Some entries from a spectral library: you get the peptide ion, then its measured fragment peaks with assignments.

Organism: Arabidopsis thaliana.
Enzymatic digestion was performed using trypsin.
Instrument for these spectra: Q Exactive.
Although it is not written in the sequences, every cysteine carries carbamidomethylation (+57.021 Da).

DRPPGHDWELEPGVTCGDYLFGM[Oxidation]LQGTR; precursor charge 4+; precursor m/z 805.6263
120.08	58	immonium F
129.10	16	?
136.08	100	immonium Y
155.08	12	int(PG)
159.09	13	immonium W
175.12	19	y1
233.17	15	?
249.16	73	int(YL-CO)
277.16	36	int(YL)
333.09	19	int(CGD)
333.19	26	y3
434.14	21	int(TCGD)
461.25	19	y4
545.74	22	b9^2
574.34	16	y5
602.28	19	b10^2
666.81	47	b11^2
687.28	36	?
714.39	39	y7-CH4SO
715.41	14	?
743.84	23	b13^2
775.35	12	b7
778.39	49	y7
793.38	14	b14^2
861.46	50	y8-CH4SO
925.47	59	y8
926.01	12	?
970.40	18	?
971.41	29	?
974.55	14	y9-CH4SO
1009.95	22	b18^2
1038.55	13	y9
1084.49	17	?
1085.50	17	?
1091.48	12	b19^2
1185.54	18	b10-H2O
1186.54	25	b10-NH3
1203.57	12	b10
1332.61	70	b11
1333.61	83	b11 isotope
How sure: almost certain

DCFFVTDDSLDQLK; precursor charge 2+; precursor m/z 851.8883
120.08	100	immonium F
129.10	10	y1-H2O
130.09	5	y1-NH3
133.06	22	?
147.11	5	y1
165.10	21	?
175.12	6	?
248.07	10	a2
259.04	6	?
259.11	7	?
267.15	10	int(FF-CO)
276.07	60	b2
276.14	17	?
295.14	9	int(FF)
332.13	45	?
345.16	6	?
371.23	6	y3-NH3
388.26	7	y3
423.14	43	b3
503.29	13	y4
542.21	5	a4
570.20	11	b4
618.36	14	?
703.40	14	y6
818.43	13	y7
847.43	8	?
933.46	14	y8
994.51	6	?
1034.51	51	y9
1081.53	8	?
1133.57	31	y10
1138.57	5	?
1280.65	21	y11
1281.63	11	?
1307.63	41	?
1427.71	8	y12
1428.70	6	?
1454.70	15	?
1591.75	7	?
1592.73	5	?
How sure: almost certain

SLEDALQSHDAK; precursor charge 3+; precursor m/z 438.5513
120.08	6	?
128.11	3	?
129.10	17	y1-H2O
130.09	6	y1-NH3
136.08	16	?
147.11	11	y1
157.13	5	?
159.08	6	?
173.13	100	a2
175.12	23	?
185.16	3	?
199.07	3	?
199.18	13	?
201.12	17	b2
212.10	7	?
215.14	5	?
218.15	14	y2
227.07	6	int(ED-H2O)
245.08	9	int(ED)
274.19	8	?
298.10	6	int(EDA-H2O)
307.14	6	?
316.11	8	int(EDA)
333.18	8	y3
340.12	6	int(SHD)
420.23	6	?
430.74	20	?
451.16	6	?
470.24	7	y4
550.34	10	?
557.27	20	y5
621.37	25	?
650.32	10	?
652.31	3	?
662.31	7	?
667.32	5	y6-H2O
668.30	10	y6-NH3
685.33	14	y6
798.41	9	y7
869.44	6	?
How sure: almost certain

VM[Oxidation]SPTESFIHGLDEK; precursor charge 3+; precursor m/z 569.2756
120.08	46	immonium F
129.10	25	y1-H2O
130.09	10	y1-NH3
143.12	19	?
147.11	16	y1
155.12	13	?
157.10	17	?
166.09	100	?
171.11	20	?
175.12	12	?
183.11	14	b2-CH4SO
185.09	11	?
197.13	15	?
214.16	8	?
230.09	10	?
233.17	36	?
235.08	9	?
247.11	26	b2
258.14	32	y2-H2O
276.16	26	y2
286.14	10	int(SPT)
375.24	15	?
423.20	13	int(HGLD)
490.26	30	?
554.29	9	?
561.29	29	y5
595.35	9	?
621.31	22	?
686.84	15	y12^2
698.35	35	y6
722.35	9	?
724.40	17	?
811.43	10	y7
858.42	11	?
877.45	32	?
899.44	9	?
1045.55	15	y9
1046.53	11	?
1174.58	14	y10
1275.62	14	y11
How sure: almost certain

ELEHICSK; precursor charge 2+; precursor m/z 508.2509
120.08	42	?
129.10	99	y1-H2O
130.05	20	?
130.09	51	y1-NH3
133.04	16	immonium C(cam)
136.08	21	?
145.06	25	?
147.11	78	y1
165.10	23	?
175.12	17	?
197.13	25	?
199.07	19	?
215.14	67	a2
216.13	24	y2-H2O
217.08	17	?
227.07	19	?
234.15	100	y2
244.17	21	?
245.08	30	?
249.10	19	int(EH-H2O)
259.11	15	?
267.11	16	int(EH)
276.14	35	?
294.18	17	?
307.14	47	?
322.66	36	y5^2
378.18	22	y6-H2O^2
394.18	62	y3
463.23	15	?
482.26	14	?
490.25	14	?
491.22	34	b4-H2O
499.24	37	precursor-H2O^2
629.30	15	?
644.32	33	y5
654.28	22	?
694.34	15	?
769.31	18	?
773.37	28	y6
809.38	17	?
How sure: almost certain

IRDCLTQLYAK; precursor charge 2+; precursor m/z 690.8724
120.08	19	?
129.10	65	y1-H2O
130.09	41	y1-NH3
136.08	100	immonium Y
147.11	68	y1
175.12	19	?
200.14	17	y2-H2O
201.12	7	y2-NH3
207.11	8	int(YA-CO)
212.10	9	?
217.08	9	?
218.15	60	y2
232.14	7	?
235.11	8	int(YA)
249.12	8	?
249.16	12	?
312.16	7	?
345.22	8	?
371.19	9	b6-H2O^2
381.22	40	y3
435.22	14	b7-H2O^2
444.23	20	b7^2
478.27	15	?
494.30	11	y4
500.77	13	b8^2
642.32	8	?
658.34	15	b5
741.37	9	b6-H2O
759.39	18	b6
778.90	13	?
859.46	9	a7
887.45	78	b7
972.53	43	a8
1000.53	73	b8
1135.60	33	a9
1163.59	44	b9
1206.63	24	a10
1207.65	15	?
1234.63	26	b10
1252.64	9	?
How sure: almost certain